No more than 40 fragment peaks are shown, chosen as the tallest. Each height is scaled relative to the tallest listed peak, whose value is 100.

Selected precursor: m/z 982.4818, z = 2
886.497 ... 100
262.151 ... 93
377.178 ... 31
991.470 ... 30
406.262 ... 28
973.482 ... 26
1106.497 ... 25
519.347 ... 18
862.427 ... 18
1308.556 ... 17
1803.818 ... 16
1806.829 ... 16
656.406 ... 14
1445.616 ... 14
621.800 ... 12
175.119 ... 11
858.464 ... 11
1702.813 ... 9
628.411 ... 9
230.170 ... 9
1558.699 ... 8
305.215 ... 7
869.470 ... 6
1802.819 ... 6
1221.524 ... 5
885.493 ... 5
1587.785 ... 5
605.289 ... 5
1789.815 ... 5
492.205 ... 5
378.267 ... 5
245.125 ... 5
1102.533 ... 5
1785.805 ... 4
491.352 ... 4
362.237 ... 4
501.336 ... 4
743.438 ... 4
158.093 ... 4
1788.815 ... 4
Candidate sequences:
1. (+304.21)-TLHSDDEGTVLDDSR, very strong, 99%
Formula: C74[13C]7H131N21[15N]2O33 | Theoretical neutral mass: 1962.9455 Da | Matched intensity: 67% | Cleavages seen: 12 of 14 | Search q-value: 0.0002 | From protein: AH receptor-interacting protein (AIP, O00170)
What each peak is:
158.093: y1-NH3
175.119: y1
245.125: y2-NH3
262.151: y2
305.215: intact tag
377.178: y3
378.267: a1
406.262: b1
491.352: a2
492.205: y4
501.336: b2-H2O
519.347: b2
605.289: y5
621.800: b9-H2O++
628.411: a3
656.406: b3
743.438: b4
858.464: b5
862.427: y8
991.470: y9
1102.533: b7
1106.497: y10
1221.524: y11
1308.556: y12
1445.616: y13
1558.699: y14
1587.785: b12
1702.813: b13

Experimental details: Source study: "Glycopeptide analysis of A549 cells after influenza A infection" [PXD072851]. Cells lysed in strong lysis buffer, trypsin digestion, TMT labelling, glycopeptide enrichment with phenylboronic acid beads (glyco proteome), off-line pre-fractionation, nano-LC-MS/MS on Orbitrap (Q Exactive Plus / Exploris 480). Proteins were proteolysed with trypsin. Ion dissociation was performed by HCD.